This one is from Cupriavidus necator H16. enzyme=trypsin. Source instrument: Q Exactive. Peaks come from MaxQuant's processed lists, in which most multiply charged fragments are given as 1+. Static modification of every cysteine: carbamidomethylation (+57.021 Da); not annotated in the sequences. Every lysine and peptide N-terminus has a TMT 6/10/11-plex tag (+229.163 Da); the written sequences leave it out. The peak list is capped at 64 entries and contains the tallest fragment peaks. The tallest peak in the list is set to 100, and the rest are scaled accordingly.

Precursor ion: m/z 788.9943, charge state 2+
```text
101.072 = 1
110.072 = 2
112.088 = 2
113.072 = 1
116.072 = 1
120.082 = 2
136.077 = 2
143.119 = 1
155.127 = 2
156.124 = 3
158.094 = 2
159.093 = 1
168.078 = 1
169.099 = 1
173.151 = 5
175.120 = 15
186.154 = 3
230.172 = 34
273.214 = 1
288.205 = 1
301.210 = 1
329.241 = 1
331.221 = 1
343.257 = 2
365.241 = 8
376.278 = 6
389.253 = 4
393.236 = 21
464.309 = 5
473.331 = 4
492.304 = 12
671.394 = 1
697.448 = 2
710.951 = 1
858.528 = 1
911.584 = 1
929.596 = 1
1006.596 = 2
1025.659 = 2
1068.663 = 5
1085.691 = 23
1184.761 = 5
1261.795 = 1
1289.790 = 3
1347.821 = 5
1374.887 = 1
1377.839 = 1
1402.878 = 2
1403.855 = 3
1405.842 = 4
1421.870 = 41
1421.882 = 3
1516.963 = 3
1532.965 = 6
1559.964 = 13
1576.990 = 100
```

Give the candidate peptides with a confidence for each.
YVPLKETIR (0.95)

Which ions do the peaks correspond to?
112.088 [Imm-R-NH3], 136.077 [Imm-Y], 158.094 [y1-NH3], 175.120 [y1], 230.172 [intact tag], 288.205 [y2], 365.241 [a1], 389.253 [y3], 393.236 [b1], 464.309 [a2], 492.304 [b2], 697.448 [int PLKE], 858.528 [y5-NH3], 911.584 [int PLKETI], 1068.663 [y7-NH3], 1085.691 [y7], 1184.761 [y8], 1261.795 [a7], 1289.790 [b7], 1374.887 [a8], 1402.878 [b8], 1576.990 [precursor]

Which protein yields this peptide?
ATP synthase subunit beta (atpD, Q0K5M7), residues 424 to 432.

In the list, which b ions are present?
b1, b2, b7 and b8.

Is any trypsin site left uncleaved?
Number missed: 1, directly after K5.